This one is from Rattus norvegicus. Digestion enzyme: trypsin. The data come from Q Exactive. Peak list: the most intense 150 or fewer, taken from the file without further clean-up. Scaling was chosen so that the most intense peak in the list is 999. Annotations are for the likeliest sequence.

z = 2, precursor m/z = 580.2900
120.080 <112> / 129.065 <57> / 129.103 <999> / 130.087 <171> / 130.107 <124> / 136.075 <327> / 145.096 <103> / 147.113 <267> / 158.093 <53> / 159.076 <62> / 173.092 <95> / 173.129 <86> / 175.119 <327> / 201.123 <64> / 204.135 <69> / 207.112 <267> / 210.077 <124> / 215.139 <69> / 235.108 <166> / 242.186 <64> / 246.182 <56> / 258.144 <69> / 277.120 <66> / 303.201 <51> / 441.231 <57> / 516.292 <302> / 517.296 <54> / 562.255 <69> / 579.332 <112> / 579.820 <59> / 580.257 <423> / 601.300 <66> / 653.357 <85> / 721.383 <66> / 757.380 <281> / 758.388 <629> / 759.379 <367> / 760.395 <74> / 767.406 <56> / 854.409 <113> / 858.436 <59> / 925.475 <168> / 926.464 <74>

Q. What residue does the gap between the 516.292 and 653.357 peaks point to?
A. The gap is 137.065, which matches histidine (H), residue mass 137.059.

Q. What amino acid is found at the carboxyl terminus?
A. R, arginine.

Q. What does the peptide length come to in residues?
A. Length: 10 residues.

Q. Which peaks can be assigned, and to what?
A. 175.12 y1, 516.29 y4, 653.36 y5, 767.41 y6, 925.48 y8, 235.11 b2, 854.41 b8, 158.09 y1-NH3, 207.11 a2, 136.08 imm(Y), 517.30 y4 isotope

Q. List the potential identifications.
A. AYASNHPIMR
Estimated confidence: fairly high, 90%